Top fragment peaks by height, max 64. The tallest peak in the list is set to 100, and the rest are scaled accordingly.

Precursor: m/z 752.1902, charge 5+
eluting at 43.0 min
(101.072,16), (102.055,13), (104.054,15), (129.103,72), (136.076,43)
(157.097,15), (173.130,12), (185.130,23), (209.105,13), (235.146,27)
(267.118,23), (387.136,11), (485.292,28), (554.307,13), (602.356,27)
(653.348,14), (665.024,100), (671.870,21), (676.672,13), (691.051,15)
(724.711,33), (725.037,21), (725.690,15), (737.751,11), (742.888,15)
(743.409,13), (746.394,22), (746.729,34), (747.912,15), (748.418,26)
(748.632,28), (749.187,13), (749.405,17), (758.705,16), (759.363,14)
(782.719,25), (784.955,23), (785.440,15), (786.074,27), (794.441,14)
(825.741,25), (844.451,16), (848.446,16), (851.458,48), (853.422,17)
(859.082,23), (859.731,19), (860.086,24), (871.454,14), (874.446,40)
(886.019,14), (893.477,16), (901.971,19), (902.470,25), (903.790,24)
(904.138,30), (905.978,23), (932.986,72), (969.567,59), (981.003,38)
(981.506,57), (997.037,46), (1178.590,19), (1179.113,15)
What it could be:
- GVQPLLDAVVDYMPSPLDVPAIKGVHPETGENDQR (prob. 0.60)
- another sequence or form (prob. 0.40)
Precursor neutral mass: 3755.915 Da
Peak identities:
- 101.072: Imm-Q
- 102.055: Imm-E
- 104.054: Imm-M
- 129.103: a2
- 136.076: Imm-Y
- 157.097: b2
- 724.711: y20+++
- 786.074: y22+++
- 794.441: b8
- 874.446: y16++
- 981.506: y18++
- 1178.590: y22++

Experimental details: Sample source (organism): Acididesulfobacillus acetoxydans. The sample was digested using trypsin. MS2 spectra: HCD, acquired on Orbitrap Exploris 480.